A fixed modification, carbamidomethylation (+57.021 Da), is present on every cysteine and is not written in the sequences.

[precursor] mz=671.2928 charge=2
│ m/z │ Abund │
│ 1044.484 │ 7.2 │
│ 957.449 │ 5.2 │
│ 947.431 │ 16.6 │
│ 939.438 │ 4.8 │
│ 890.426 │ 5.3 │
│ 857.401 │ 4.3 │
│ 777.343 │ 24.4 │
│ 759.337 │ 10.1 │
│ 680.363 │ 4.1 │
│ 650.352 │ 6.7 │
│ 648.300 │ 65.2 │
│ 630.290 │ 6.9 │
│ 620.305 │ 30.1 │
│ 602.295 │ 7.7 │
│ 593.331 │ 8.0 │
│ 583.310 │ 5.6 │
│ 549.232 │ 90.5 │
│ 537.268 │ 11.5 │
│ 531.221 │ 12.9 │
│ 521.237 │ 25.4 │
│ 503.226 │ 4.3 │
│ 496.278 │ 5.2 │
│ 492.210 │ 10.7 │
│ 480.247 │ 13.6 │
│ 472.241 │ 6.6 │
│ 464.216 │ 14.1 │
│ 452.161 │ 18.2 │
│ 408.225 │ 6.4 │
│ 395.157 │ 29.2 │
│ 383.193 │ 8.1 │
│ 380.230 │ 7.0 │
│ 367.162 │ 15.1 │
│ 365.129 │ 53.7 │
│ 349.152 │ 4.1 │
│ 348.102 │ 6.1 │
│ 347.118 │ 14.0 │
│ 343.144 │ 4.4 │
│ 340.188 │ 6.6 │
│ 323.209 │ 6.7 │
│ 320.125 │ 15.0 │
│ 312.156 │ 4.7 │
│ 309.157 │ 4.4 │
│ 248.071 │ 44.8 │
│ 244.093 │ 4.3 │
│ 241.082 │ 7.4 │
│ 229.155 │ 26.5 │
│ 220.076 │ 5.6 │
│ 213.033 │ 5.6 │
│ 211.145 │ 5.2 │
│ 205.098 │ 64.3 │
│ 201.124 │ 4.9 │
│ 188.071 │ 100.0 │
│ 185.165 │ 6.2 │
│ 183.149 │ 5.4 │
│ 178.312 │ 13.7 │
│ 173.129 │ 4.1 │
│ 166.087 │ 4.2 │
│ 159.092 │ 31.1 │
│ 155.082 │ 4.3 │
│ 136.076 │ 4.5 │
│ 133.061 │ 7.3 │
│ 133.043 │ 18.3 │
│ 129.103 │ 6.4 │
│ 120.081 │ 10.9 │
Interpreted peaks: 205.098 = y(1) | 365.129 = y(2) | 452.161 = y(3) | 947.431 = y(8) | 1044.484 = y(9) | 241.082 = b(2) | 395.157 = b(4) | 492.210 = b(5) | 549.232 = b(6) | 648.300 = b(7) | 777.343 = b(8) | 890.426 = b(9) | 347.118 = y(2)-H2O | 531.221 = b(6)-H2O | 630.290 = b(7)-H2O | 759.337 = b(8)-H2O | 367.162 = a(4) | 464.216 = a(5) | 521.237 = a(6) | 620.305 = a(7) | 155.082 = internal GP | 173.129 = internal IS-CO | 201.124 = internal IS | 220.076 = internal SC-CO | 248.071 = internal SC | 309.157 = internal GPPG | 383.193 = internal PGVE | 480.247 = internal PPGVE | 496.278 = internal PGVEI | 583.310 = internal PGVEIS | 593.331 = internal PPGVEI | 133.043 = immonium C(cam) | 159.092 = immonium W
Sequence: (pyro)-QEGPPGVEISCW
Chance of being right: 99%
Modifications: cyclisation to pyroglutamate on the N-terminus | Formula: C59H84N14O20S | Precursor mass error: +0.3 ppm | Intensity explained: 68% | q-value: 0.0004 | Protein: Inter-alpha-trypsin inhibitor heavy chain H4 (ITIH4, Q14624) | Location: 915-926 | Species: Homo sapiens

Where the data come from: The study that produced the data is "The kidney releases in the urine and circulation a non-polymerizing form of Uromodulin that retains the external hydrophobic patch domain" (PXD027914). Material from Homo sapiens was analysed. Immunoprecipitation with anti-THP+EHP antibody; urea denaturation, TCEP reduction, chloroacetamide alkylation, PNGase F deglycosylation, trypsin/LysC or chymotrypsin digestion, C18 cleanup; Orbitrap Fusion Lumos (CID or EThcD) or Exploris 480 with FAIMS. Experimental condition: method: Orbitrap Fusion Lumos, chymotrypsin digest, EThcD. Peptides were produced with chymotrypsin as the protease. Which fragmentation method? HCD.